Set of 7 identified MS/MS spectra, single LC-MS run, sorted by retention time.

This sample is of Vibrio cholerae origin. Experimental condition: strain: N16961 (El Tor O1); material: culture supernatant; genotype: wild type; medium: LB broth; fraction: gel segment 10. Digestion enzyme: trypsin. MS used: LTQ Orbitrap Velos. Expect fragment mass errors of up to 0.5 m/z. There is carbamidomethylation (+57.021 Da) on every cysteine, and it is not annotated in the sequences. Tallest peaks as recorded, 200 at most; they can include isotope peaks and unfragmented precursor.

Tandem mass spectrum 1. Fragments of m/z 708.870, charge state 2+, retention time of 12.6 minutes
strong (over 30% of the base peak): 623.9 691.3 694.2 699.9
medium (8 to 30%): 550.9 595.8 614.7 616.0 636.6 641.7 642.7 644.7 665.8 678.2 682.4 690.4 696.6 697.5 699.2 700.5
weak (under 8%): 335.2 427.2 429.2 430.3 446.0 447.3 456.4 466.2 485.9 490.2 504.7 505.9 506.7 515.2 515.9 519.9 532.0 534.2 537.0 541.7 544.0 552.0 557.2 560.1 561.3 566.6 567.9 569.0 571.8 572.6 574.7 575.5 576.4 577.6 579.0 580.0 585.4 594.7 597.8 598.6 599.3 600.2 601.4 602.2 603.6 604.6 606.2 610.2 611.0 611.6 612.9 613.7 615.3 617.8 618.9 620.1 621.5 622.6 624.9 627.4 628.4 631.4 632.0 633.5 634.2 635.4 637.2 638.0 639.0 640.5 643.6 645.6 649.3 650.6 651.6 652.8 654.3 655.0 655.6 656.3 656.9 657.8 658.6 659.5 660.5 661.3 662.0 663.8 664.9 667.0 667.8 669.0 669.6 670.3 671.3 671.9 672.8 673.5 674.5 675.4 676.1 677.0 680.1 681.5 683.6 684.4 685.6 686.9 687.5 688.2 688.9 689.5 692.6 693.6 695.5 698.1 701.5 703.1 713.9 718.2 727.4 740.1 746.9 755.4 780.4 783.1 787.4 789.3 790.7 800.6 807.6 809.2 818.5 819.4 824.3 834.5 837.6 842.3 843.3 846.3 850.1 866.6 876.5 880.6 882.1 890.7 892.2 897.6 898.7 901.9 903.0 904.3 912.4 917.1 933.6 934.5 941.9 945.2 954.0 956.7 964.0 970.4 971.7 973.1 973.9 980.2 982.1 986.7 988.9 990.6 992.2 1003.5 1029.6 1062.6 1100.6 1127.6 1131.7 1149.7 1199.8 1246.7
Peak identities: 690.4 y6; 818.5 y7; 933.6 y8; 1062.6 y9; 1246.7 y11; 623.9 y11++; 842.3 b8; 970.4 b9; 699.9 p-H2O++; 843.3 b8 13C; 934.5 y8 13C
Top candidate: GLPSEDKDKTQAK 99%

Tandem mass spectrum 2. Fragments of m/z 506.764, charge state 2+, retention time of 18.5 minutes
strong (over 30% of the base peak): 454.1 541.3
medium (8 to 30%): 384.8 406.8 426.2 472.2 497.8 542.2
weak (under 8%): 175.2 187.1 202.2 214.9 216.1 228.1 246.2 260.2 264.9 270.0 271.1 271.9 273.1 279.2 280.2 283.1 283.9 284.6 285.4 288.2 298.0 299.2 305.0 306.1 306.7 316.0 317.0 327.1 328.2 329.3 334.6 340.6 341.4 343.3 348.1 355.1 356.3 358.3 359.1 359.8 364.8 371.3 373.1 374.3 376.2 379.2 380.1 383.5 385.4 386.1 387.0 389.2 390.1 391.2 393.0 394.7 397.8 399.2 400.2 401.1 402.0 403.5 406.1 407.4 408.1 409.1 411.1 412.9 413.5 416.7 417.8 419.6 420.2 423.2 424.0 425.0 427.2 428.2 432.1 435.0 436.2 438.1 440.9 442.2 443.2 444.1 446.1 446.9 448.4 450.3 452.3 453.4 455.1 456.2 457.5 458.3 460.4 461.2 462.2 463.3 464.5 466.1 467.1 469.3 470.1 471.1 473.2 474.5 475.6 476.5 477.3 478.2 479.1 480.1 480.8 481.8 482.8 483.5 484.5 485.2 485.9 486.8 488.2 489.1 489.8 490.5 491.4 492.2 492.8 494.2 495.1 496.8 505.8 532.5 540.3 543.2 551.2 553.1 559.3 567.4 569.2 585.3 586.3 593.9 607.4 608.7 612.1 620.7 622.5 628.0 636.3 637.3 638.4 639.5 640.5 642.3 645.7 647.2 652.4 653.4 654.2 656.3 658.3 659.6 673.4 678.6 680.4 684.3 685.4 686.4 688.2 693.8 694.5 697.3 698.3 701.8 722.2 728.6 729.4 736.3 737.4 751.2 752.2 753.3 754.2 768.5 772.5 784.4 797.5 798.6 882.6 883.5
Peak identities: 541.3 y5; 271.1 y5++; 697.3 y7; 472.2 b4; 426.2 y4-H2O; 454.1 b4-H2O; 497.8 p-H2O++; 473.2 b4 13C; 542.2 y5 13C; 698.3 y7 13C
Top candidate: EWGVPPTAR 90%

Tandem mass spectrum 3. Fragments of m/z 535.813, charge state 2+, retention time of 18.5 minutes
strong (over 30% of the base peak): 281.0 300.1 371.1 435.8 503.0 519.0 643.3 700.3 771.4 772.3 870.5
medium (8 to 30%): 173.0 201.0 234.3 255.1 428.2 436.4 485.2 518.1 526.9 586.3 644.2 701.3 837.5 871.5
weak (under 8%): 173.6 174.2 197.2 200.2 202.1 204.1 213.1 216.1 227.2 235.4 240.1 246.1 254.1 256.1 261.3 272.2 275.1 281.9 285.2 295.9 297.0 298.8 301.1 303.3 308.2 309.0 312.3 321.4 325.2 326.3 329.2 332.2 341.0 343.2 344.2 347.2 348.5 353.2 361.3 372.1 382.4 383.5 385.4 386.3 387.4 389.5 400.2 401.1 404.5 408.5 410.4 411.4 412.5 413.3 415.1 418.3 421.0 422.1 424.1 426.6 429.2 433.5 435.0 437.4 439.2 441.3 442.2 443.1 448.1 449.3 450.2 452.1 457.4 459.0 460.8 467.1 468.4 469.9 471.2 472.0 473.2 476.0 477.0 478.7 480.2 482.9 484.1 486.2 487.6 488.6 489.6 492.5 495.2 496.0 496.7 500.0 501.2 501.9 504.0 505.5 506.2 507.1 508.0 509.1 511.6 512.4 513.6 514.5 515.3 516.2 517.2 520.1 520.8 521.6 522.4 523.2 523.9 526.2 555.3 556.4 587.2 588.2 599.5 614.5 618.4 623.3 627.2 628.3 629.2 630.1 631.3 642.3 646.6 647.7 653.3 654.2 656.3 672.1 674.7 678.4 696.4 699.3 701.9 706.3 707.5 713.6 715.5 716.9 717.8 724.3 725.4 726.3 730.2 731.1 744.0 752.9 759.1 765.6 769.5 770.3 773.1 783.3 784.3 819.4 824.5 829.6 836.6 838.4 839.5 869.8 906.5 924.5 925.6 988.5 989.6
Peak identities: 234.3 y2; 347.2 y3; 418.3 y4; 586.3 y6; 643.3 y7; 700.3 y8; 771.4 y9; 870.5 y10; 435.8 y10++; 201.0 b2; 300.1 b3; 371.1 b4; 428.2 b5; 485.2 b6; 653.3 b8; 724.3 b9; 837.5 b10; 924.5 b11; 353.2 b4-H2O; 467.1 b6-H2O; 819.4 b10-H2O; 173.0 a2; 343.2 a4; 526.9 p-H2O++; 372.1 b4 13C; 429.2 b5 13C; 486.2 b6 13C; 587.2 y6 13C; 644.2 y7 13C; 654.2 b8 13C; 701.3 y8 13C; 725.4 b9 13C; 772.3 y9 13C; 838.4 b10 13C; 871.5 y10 13C; 925.6 b11 13C
Top candidate: SLVAGGPAALSK 99%

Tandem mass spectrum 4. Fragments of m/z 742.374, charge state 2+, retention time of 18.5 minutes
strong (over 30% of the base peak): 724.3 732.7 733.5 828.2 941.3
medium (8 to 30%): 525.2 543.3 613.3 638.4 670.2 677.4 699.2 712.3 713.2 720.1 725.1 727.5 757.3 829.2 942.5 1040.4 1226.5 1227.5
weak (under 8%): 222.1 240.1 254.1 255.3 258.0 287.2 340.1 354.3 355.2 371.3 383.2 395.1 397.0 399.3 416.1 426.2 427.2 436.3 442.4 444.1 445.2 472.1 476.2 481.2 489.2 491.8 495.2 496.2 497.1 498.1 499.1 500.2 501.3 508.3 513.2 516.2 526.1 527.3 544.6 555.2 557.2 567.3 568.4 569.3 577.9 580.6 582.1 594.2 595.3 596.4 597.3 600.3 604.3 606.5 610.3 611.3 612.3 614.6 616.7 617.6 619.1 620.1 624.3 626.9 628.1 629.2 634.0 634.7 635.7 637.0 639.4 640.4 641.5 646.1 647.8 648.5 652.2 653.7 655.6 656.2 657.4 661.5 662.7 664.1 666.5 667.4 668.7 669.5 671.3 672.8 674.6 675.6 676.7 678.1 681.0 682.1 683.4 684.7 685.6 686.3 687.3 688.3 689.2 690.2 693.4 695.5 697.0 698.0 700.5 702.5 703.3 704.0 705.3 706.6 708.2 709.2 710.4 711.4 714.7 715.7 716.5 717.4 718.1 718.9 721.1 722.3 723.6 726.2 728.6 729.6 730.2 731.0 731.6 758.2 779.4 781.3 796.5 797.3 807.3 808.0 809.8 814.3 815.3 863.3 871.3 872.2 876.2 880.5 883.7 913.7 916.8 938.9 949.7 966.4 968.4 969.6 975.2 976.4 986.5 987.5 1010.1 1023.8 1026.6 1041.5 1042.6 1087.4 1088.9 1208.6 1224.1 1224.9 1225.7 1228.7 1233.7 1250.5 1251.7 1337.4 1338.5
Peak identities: 397.0 y3; 498.1 y4; 613.3 y5; 670.2 y6; 757.3 y7; 828.2 y8; 941.3 y9; 1040.4 y10; 1226.5 y11; 258.0 b2; 444.1 b3; 543.3 b4; 656.2 b5; 727.5 b6; 814.3 b7; 871.3 b8; 986.5 b9; 240.1 b2-H2O; 426.2 b3-H2O; 525.2 b4-H2O; 638.4 b5-H2O; 968.4 b9-H2O; 733.5 p-H2O++; 445.2 b3 13C; 499.1 y4 13C; 671.3 y6 13C; 728.6 b6 13C; 758.2 y7 13C; 815.3 b7 13C; 829.2 y8 13C; 942.5 y9 13C; 987.5 b9 13C; 1041.5 y10 13C; 1227.5 y11 13C
Top candidate: EKWVIASGDTYSK 99%

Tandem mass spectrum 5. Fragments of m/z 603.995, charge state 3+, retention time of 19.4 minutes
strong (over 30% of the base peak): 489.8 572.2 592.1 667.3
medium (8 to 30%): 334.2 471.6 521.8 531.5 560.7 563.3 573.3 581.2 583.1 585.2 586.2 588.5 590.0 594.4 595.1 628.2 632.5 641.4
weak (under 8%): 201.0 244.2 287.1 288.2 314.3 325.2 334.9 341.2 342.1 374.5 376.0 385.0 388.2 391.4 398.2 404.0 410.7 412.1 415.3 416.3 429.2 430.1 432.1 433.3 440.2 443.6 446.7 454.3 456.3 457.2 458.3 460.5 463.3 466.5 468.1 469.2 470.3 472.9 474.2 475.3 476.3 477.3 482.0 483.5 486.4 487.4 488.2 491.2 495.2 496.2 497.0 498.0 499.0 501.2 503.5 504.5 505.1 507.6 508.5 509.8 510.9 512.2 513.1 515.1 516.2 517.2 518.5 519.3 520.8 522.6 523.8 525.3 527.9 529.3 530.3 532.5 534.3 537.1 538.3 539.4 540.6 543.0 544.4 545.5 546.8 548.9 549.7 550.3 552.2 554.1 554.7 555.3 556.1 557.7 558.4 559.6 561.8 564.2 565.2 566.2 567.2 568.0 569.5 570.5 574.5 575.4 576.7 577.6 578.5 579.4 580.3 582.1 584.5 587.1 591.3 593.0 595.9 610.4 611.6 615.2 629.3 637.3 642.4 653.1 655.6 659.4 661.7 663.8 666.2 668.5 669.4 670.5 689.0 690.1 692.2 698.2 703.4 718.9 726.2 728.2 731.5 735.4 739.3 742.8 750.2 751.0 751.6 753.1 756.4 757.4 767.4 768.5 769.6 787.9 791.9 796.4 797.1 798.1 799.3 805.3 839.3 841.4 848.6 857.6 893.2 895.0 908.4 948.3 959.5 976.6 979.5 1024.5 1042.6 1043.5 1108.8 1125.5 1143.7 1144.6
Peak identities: 667.3 y6; 334.2 y6++; 768.5 y7; 527.9 y10++; 592.1 y11++; 641.4 y12++; 529.3 b5; 628.2 b6; 756.4 b7; 1042.6 b10; 521.8 b10++; 1143.7 b11; 572.2 b11++; 670.5 b13++; 583.1 y11-H2O++; 632.5 y12-H2O++; 563.3 b11-H2O++; 530.3 b5 13C; 629.3 b6 13C; 668.5 y6 13C; 757.4 b7 13C; 769.6 y7 13C; 1043.5 b10 13C; 1144.6 b11 13C
Top candidate: AESQLVQTNATPVPLNK 99%

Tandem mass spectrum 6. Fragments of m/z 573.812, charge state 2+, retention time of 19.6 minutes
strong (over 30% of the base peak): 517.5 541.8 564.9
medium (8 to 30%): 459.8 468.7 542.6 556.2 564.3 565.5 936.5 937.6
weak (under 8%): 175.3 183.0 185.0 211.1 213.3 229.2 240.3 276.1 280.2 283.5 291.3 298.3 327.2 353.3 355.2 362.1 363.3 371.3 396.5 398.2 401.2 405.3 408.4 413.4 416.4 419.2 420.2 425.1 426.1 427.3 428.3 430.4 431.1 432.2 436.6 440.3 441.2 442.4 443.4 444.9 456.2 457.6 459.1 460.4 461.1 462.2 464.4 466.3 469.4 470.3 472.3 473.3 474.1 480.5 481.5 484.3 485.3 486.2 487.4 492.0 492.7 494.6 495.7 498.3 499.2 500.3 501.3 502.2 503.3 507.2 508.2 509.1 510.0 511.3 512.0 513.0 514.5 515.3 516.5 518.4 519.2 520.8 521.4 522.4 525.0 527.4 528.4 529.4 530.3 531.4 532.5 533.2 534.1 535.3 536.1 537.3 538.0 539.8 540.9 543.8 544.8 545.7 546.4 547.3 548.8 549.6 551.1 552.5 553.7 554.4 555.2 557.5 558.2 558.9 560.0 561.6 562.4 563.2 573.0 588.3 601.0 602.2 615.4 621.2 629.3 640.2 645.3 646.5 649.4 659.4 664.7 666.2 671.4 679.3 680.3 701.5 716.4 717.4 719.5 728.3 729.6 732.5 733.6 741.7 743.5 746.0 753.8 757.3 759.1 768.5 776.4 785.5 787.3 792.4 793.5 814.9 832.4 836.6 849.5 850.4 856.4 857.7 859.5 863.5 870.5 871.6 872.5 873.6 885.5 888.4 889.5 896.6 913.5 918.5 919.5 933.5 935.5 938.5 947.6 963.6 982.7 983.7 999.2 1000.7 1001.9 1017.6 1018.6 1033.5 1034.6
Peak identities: 419.2 y5; 532.5 y6; 679.3 y7; 792.4 y8; 849.5 y9; 936.5 y10; 468.7 y10++; 1033.5 y11; 517.5 y11++; 211.1 b2; 459.8 y10-H2O++; 564.9 p-H2O++; 420.2 y5 13C; 680.3 y7 13C; 793.5 y8 13C; 850.4 y9 13C; 937.6 y10 13C; 1034.6 y11 13C
Top candidate: LPSGLM(+15.99)LGAGSK 99%

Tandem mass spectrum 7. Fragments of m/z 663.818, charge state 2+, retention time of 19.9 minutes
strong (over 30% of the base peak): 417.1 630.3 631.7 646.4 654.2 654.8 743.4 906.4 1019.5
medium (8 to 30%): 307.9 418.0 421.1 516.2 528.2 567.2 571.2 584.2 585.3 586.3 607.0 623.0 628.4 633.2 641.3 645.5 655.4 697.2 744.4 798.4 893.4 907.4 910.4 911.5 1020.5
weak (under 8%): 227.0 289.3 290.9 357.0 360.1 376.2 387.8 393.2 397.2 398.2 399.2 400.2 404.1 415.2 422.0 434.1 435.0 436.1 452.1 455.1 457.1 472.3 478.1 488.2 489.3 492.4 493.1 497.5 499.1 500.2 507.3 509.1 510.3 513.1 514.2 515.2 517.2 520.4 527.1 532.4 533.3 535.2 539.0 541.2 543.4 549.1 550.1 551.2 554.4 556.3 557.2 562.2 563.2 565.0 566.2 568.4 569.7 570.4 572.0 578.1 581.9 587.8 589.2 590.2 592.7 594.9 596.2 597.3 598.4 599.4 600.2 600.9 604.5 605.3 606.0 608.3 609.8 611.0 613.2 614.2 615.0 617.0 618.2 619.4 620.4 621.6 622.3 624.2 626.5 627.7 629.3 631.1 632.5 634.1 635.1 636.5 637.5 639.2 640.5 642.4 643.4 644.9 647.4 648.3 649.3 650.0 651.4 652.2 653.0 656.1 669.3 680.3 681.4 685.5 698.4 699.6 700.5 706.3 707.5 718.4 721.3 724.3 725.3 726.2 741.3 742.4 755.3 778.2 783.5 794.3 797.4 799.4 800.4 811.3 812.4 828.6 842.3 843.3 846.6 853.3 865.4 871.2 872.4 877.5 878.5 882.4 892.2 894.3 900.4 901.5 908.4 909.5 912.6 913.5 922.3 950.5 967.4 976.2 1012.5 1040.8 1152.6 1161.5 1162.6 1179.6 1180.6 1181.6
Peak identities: 360.1 y3; 417.1 y4; 516.2 y5; 630.3 y6; 743.4 y7; 906.4 y8; 1019.5 y9; 307.9 b2; 421.1 b3; 584.2 b4; 697.2 b5; 811.3 b6; 910.4 b7; 967.4 b8; 794.3 b6-NH3; 893.4 b7-NH3; 654.8 p-H2O++; 418.0 y4 13C; 422.0 b3 13C; 517.2 y5 13C; 744.4 y7 13C; 894.3 b7-NH3 13C; 907.4 y8 13C; 911.5 b7 13C; 1020.5 y9 13C
Top candidate: CM(+15.99)LYINVGGQR 99%